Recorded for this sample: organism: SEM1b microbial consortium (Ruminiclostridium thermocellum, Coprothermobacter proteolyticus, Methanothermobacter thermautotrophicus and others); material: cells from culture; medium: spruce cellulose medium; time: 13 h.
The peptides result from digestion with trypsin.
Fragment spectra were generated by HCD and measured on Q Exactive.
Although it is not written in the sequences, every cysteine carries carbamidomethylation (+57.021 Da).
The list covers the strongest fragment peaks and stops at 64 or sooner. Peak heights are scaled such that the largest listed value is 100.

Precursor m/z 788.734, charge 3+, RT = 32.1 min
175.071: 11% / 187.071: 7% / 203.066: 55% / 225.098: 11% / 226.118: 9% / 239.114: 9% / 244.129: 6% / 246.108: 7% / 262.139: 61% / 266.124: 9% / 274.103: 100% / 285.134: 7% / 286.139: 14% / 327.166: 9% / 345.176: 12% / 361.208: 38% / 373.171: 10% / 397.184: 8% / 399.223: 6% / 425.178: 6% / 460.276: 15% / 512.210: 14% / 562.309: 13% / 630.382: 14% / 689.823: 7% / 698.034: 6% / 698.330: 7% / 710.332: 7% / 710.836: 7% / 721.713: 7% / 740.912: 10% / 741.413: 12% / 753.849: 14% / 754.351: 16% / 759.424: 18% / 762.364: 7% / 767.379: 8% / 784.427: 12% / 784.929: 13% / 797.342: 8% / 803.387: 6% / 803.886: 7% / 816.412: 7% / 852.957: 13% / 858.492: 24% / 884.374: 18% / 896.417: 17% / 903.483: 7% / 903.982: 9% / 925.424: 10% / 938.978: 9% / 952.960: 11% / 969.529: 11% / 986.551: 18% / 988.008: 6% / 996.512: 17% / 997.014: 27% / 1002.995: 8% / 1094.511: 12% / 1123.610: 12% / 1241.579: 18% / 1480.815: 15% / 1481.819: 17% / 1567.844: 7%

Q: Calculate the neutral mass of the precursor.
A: Mass (neutral) 2363.180 Da, computed as (m/z − 1.00728) × 3.

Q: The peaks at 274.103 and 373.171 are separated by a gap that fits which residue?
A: Delta = 99.068; match: valine (V) (residue mass 99.068).

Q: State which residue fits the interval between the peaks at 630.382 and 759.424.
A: Spacing 129.042 -> glutamate (E), residue mass 129.043.

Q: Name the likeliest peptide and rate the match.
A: SDAVDATHSPIFHQVEGLVVDK 0.99

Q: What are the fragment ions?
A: 262.14 -> y2 +DK | 361.21 -> y3 +V | 460.28 -> y4 +V | 630.38 -> y6 +GL | 759.42 -> y7 +E | 858.49 -> y8 +V | 986.55 -> y9 +Q | 1123.61 -> y10 +H | 562.31 -> y10^2 | 1480.82 -> y13 +PIF | 740.91 -> y13^2 | 1567.84 -> y14 +S | 784.43 -> y14^2 | 852.96 -> y15^2 +H | 903.48 -> y16^2 +T | 996.51 -> y18^2 +DA | 203.07 -> b2 +SD | 274.10 -> b3 +A | 373.17 -> b4 +V | 797.34 -> b8 | 884.37 -> b9 +S | 1094.51 -> b11 +PI | 1241.58 -> b12 +F | 689.82 -> b13^2 +H | 753.85 -> b14^2 +Q | 803.39 -> b15^2 +V | 896.42 -> b17^2 +EG | 952.96 -> b18^2 +L | 244.13 -> y2-H2O | 741.41 -> y7-H2O | 969.53 -> y9-NH3 | 988.01 -> y18-NH3^2 | 175.07 -> a2 | 246.11 -> a3 | 345.18 -> a4 | 187.07 -> DA internal | 225.10 -> HS internal | 239.11 -> TH internal | 266.12 -> HQ internal | 285.13 -> FH internal | 286.14 -> DAV internal | 397.18 -> ATHS internal | 399.22 -> VEGL internal | 425.18 -> DATH internal | 754.35 -> b14^2 M+1 | 784.93 -> y14^2 M+1 | 803.89 -> b15^2 M+1 | 903.98 -> y16^2 M+1 | 997.01 -> y18^2 M+1 | 1481.82 -> y13 M+1

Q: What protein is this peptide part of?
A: Phenylalanine--tRNA ligase alpha subunit (pheS, A3DBX6, Acetivibrio thermocellus), residues 197 to 218.

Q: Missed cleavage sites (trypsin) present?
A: There are none.